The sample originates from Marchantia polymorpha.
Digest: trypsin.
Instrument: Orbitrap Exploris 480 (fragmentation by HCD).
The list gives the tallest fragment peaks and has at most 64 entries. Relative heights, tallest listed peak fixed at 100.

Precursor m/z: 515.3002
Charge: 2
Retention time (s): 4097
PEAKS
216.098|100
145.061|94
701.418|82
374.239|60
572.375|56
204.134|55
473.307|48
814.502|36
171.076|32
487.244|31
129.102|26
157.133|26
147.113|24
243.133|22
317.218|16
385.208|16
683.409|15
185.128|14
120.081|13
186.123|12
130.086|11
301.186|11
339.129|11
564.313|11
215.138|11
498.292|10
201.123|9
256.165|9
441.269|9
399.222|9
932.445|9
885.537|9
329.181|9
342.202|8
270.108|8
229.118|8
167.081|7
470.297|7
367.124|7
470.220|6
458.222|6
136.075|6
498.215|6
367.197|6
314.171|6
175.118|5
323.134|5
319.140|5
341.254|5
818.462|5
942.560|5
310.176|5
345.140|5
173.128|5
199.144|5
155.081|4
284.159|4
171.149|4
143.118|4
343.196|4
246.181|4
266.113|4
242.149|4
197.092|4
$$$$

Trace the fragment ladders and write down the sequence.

A precursor at m/z 515.3002 with charge 2+ means a neutral mass of 1028.586 Da.

y series from the C-terminal end, starting value H2O + H+ (19.018):
y1 147.113: +128.095 = K
y2 204.134: +57.021 = G
y3 317.218: +113.084 = L/I
y4 374.239: +57.021 = G
y5 473.307: +99.068 = V
y6 572.375: +99.068 = V
y7 701.418: +129.043 = E
y8 814.502: +113.084 = L/I
y9 885.537: +71.035 = A
y10 942.560: +57.023 = G
From the final y ion to the full peptide (MH+): 87.03 = S

We read the b series from the N-terminus, starting from a proton (1.007):
b2 145.061: +144.054 = a gap, perhaps G + S
b3 216.098: +71.037 = A
b4 329.181: +113.083 = L/I
b5 458.222: +129.041 = E

This spectrum was matched to SGALEVVGIGK, which has a computed mass of 1028.587 Da. The masses do not tell L from I, so that choice is not read from the ladders.

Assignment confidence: 99%
Ions assigned:
- y1, 147.113
- y2, 204.134
- y3, 317.218
- y4, 374.239
- y5, 473.307
- y6, 572.375
- y7, 701.418
- y8, 814.502
- y9, 885.537
- y10, 942.560
- b2, 145.061
- b3, 216.098
- b4, 329.181
- b5, 458.222
- y1-H2O, 129.102
- y1-NH3, 130.086
- y2-H2O, 186.123
- y7-H2O, 683.409
- a4, 301.186
- internal-AL-CO, 157.133
- internal-VV-CO, 171.149
- internal-AL, 185.128
- internal-VV, 199.144
- internal-EV-CO, 201.123
- internal-LE-CO, 215.138
- internal-EV, 229.118
- internal-GAL, 242.149
- internal-LE, 243.133
- internal-VVG, 256.165
- internal-ALE, 314.171
- internal-LEV, 342.202
- internal-EVVG, 385.208
- internal-LEVV, 441.269